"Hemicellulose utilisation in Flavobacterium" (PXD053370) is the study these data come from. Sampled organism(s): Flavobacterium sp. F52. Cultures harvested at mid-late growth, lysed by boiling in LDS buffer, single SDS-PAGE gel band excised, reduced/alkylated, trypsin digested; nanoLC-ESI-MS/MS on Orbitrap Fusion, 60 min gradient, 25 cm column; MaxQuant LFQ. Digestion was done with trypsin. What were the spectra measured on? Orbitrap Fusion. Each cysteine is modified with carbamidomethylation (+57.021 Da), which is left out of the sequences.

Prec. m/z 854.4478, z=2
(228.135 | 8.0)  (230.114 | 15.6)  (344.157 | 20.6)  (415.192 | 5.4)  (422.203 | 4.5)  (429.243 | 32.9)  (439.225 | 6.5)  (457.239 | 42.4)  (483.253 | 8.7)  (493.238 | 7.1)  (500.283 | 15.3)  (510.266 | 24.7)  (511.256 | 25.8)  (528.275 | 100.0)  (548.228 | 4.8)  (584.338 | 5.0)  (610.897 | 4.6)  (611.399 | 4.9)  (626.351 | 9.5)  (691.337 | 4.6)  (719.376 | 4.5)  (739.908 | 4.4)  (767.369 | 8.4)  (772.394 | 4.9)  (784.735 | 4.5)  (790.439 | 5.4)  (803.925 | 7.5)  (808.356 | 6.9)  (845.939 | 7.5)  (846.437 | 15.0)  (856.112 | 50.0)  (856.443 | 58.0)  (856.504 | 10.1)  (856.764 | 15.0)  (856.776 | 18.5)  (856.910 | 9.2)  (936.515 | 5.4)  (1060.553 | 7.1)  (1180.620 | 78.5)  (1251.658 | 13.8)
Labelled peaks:
- 936.515: y8
- 1180.620: y10
- 1251.658: y11
- 739.908: y13^2+
- 803.925: y14^2+
- 230.114: b2
- 344.157: b3
- 457.239: b4
- 528.275: b5
- 772.394: b7
- 439.225: b4-18
- 510.266: b5-18
- 511.256: b5-17
- 429.243: a4
- 500.283: a5
- 845.939: prec-17^2+
- 228.135: int(NL)
- 846.437: prec-17^2+ M+1
Possible sequences: {"TQNLAPFFSEEALIK": "very likely, 90%"}
Mods: none
Monoisotopic mass: 1706.8879 Da
Intensity explained: 63%
Backbone bonds with an ion: 6 of 14
Measured neutral mass: 1706.881 Da
Order not fixed by the main ion series: P6-F7, F8-K15